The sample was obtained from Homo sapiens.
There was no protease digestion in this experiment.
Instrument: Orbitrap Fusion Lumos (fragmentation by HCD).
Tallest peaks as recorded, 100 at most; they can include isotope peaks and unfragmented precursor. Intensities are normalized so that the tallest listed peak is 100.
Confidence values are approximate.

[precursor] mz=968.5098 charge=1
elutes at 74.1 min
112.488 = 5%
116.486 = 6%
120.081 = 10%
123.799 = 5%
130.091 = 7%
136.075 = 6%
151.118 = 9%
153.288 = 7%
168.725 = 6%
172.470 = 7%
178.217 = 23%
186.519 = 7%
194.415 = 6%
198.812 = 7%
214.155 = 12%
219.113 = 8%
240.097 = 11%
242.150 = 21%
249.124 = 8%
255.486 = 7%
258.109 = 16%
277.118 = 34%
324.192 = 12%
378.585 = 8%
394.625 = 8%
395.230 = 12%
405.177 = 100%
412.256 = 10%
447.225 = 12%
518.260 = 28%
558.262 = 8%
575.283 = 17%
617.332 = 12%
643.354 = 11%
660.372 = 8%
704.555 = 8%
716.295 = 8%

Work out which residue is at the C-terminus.
It is tyrosine (Y).

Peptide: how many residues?
Number of residues: 8.

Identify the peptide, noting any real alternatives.
FEQIVAVY
Posterior probability: 98%

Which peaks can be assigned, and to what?
277.118 [b2], 405.177 [b3], 518.260 [b4], 617.332 [b5], 249.124 [a2], 214.155 [internal-QI-28], 240.097 [internal-EQ-18], 242.150 [internal-QI], 258.109 [internal-EQ], 412.256 [internal-QIVA], 120.081 [immonium F], 136.075 [immonium Y]

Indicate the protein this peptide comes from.
Ecto-NOX disulfide-thiol exchanger 2 (ENOX2, Q16206), residues 332 to 339.

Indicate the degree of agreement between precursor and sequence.
Calculation gives m/z 968.5088, hence an error of +1.1 ppm.

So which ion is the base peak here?
Peak at m/z 405.177, assigned b3: the first 3 residues (FEQ), charge 1+.

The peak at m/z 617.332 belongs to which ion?
At m/z 617.332: b5, corresponding to the first 5 residues (FEQIV), charge 1+.